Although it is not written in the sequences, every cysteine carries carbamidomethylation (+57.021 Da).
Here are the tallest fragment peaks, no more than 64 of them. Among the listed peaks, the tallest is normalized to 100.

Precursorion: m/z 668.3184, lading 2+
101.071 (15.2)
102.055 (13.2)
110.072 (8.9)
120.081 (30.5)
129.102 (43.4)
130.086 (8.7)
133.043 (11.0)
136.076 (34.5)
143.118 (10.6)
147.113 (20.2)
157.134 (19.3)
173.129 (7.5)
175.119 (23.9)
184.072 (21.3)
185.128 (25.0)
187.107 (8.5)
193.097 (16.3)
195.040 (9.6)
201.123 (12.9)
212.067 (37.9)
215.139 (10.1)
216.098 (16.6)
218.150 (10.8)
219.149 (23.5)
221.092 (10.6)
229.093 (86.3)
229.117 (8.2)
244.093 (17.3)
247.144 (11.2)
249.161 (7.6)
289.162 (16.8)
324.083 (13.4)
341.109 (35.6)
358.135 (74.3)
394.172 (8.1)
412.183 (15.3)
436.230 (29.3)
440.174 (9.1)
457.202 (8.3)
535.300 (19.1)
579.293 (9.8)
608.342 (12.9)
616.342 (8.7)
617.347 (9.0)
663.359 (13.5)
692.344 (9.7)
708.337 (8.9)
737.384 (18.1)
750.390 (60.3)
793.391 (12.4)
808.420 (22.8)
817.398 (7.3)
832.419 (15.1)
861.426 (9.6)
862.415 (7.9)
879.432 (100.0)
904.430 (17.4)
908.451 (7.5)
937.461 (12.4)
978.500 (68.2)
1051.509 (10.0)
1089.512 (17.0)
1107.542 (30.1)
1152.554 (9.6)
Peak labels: 175.119 -> y1+, 289.162 -> y2+, 436.230 -> y3+, 535.300 -> y4+, 663.359 -> y5+, 750.390 -> y6+, 879.432 -> y7+, 978.500 -> y8+, 1107.542 -> y9+, 229.093 -> b2+, 358.135 -> b3+, 457.202 -> b4+, 861.426 -> y7-H2O+, 212.067 -> b2-NH3+, 341.109 -> b3-NH3+, 440.174 -> b4-NH3+, 201.123 -> EV-CO internal, 216.098 -> SQ internal, 219.149 -> VF-CO internal, 229.117 -> EV internal, 244.093 -> NE internal, 247.144 -> VF internal, 101.071 -> Q immonium, 102.055 -> E immonium, 120.081 -> F immonium
Leading candidate: NNEVESQVFNR (prob. 99%)
Mods: none; Cleavages seen: 9 of 10; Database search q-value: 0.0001; Observed mass: 1334.622 Da; Residues the ladder does not order: none
Likely interfering peptide: LATNEAEAATFAK, 2+, precursor 668.84. Ions: 147.113 -> y1+, 185.128 -> b2+, 218.150 -> y2+, 608.342 -> y6+, 737.384 -> y7+, 808.420 -> y8+, 937.461 -> y9+, 1051.509 -> y10+, 1152.554 -> y11+

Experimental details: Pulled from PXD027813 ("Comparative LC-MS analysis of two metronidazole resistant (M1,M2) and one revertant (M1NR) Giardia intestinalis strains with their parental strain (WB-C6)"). The sample was obtained from Giardia lamblia ATCC 50803. Conditions of this sample: material: trophozoite cells; medium: TYI-S-33; strain: WB-C6; genotype: parental, metronidazole sensitive. enzyme=trypsin. Acquired on Q Exactive Plus with HCD.